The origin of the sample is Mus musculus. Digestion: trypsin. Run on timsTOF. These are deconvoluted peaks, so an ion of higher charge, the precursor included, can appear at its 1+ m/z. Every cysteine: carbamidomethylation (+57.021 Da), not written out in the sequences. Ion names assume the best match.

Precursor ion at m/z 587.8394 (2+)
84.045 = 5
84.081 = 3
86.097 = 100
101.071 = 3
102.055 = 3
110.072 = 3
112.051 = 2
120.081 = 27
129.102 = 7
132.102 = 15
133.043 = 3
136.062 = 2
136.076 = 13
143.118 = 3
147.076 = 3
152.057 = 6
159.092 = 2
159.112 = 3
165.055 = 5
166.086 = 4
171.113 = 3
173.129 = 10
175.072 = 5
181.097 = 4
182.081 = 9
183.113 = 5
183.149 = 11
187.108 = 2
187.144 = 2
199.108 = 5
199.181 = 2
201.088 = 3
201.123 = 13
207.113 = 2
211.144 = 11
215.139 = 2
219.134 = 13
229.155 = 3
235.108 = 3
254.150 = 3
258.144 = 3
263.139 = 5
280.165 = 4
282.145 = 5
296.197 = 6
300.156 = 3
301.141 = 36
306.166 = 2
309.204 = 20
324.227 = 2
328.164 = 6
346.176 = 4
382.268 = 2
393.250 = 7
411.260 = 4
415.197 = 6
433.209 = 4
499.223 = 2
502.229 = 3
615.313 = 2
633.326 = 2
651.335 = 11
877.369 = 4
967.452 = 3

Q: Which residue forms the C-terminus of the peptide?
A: That is leucine or isoleucine (L/I).

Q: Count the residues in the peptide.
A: The peptide has 11 residues.

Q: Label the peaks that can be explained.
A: 132.102 -> y1 +L, 219.134 -> y2 +S, 306.166 -> y3 +S, 651.335 -> y6 +PTF, 201.123 -> b2 +IS, 411.260 -> b4 +LP, 633.326 -> y6-H2O, 183.113 -> b2-H2O, 296.197 -> b3-H2O, 393.250 -> b4-H2O, 173.129 -> a2, 147.076 -> internal-SS-CO, 171.113 -> internal-PT-CO, 175.072 -> internal-SS, 181.097 -> internal-PT-H2O, 183.149 -> internal-LP-CO, 199.108 -> internal-PT, 207.113 -> internal-FS-CO, 211.144 -> internal-LP, 235.108 -> internal-FS, 324.227 -> internal-LPL, 328.164 -> internal-PTF-H2O, 346.176 -> internal-PTF, 433.209 -> internal-PTFS, 86.097 -> Imm-L/I, 120.081 -> Imm-F

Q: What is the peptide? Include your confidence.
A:
* ISLPLPTFSSL (0.99)

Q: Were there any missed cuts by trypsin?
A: No missed sites.

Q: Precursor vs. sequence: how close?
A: That is an error of -0.2 ppm, since the calculated m/z is 587.8395.

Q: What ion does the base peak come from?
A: What appears at m/z 86.097 is Imm-L/I, namely the immonium ion of leucine or isoleucine.